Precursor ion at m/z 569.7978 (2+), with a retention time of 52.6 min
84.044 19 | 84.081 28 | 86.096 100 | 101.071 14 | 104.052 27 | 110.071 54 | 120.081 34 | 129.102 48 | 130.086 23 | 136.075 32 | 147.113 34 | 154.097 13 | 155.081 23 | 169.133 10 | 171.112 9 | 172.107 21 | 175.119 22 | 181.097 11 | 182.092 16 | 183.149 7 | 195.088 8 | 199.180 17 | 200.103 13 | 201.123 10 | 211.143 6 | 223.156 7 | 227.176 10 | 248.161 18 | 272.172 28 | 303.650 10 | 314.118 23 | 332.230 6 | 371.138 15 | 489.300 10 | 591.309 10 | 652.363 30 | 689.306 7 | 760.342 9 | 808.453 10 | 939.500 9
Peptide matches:
* QAMGVYGALTK [confident, 99%]
Molecular formula: C50H83N13O15S
Theoretical neutral mass: 1137.5852 Da
Cleavages seen: 6 of 10
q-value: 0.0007
From protein: Stomatin-like protein 2, mitochondrial (STOML2, Q9UJZ1)
Residues: 311-321
Interpreted peaks: 84.044 imm. Q-NH3, 84.081 imm. K-NH3, 86.096 imm. L/I, 101.071 a1, 104.052 imm. M, 129.102 y1-H2O, 130.086 y1-NH3, 136.075 imm. Y, 147.113 y1, 172.107 a2, 182.092 b2-H2O, 200.103 b2, 248.161 y2, 314.118 b3-NH3, 371.138 b4-NH3, 489.300 y5, 652.363 y6, 689.306 b7-H2O, 760.342 b8-H2O, 808.453 y8, 939.500 y9

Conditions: Species in the dataset: Caenorhabditis elegans and Homo sapiens. Protease: trypsin. Run on Q Exactive HF, fragmented with HCD.